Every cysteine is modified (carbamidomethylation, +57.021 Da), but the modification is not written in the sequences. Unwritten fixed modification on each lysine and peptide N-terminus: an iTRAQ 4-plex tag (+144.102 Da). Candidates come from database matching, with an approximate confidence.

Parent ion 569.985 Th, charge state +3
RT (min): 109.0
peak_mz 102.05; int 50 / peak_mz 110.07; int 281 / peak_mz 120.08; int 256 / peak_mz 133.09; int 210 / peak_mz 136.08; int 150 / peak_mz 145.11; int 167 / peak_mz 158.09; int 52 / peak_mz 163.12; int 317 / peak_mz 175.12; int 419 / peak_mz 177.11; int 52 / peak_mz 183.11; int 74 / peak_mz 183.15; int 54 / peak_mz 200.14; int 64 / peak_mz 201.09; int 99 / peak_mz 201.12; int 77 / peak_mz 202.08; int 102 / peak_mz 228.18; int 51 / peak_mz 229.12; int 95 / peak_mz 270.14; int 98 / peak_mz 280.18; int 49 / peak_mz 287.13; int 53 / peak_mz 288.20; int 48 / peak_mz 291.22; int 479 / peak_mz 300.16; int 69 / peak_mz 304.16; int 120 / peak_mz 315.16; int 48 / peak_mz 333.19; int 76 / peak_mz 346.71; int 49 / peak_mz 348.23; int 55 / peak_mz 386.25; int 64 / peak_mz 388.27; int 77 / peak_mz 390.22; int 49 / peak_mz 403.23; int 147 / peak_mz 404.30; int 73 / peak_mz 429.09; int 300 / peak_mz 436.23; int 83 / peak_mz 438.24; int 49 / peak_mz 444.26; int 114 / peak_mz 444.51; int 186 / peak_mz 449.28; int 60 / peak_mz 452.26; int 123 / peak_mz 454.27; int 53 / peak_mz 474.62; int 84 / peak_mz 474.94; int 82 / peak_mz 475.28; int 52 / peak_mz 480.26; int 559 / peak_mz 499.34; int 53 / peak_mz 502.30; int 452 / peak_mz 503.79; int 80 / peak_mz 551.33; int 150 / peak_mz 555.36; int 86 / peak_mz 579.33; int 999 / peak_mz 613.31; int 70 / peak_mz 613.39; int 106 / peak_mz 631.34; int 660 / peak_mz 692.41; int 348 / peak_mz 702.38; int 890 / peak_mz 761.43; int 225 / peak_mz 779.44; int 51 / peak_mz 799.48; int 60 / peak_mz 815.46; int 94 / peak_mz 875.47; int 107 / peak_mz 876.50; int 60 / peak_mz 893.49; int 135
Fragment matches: immonium E 102.05, immonium F 120.08, y1-NH3 158.09, y1 175.12, int(LS-H2O) 183.11, int(AE) 201.09, int(LS) 201.12, int(SN) 202.08, int(EV) 229.12, y2-NH3 287.13, int(AEV) 300.16, y2 304.16, int(LSN) 315.16, b2 333.19, y3 403.23, a3 452.26, b3 480.26, y4 502.30, a4 551.33, b4 579.33, y5 631.34, b5 692.41, y6 702.38, b6-H2O 761.43, b6 779.44, y7 815.46, b7-H2O 875.47, b7 893.49
Proposed sequence: STFVLSNLAEVVER
P(correct): 0.99
Could also be: nothing close
Modified residues: only the fixed ones; Chemical formula: C73[13C]3H126N19[15N]O24; Calculated monoisotopic mass: 1706.9325 Da; Explained intensity: 62%; Backbone bonds with an ion: 12 of 13; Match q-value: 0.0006; Source protein: F-box only protein 22 (FBXO22, Q8NEZ5); Location: 19-32; Organism: Homo sapiens

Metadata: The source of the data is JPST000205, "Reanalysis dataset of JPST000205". The sample analysed here came from Homo sapiens. The sample: strain: HCT116; material: cells; health: colorectal cancer; itraq mix: metastatic clone (116, 117) vs non-metastatic parent clone (114, 115). The proteins had been digested by trypsin. Source instrument: LTQ Orbitrap Velos.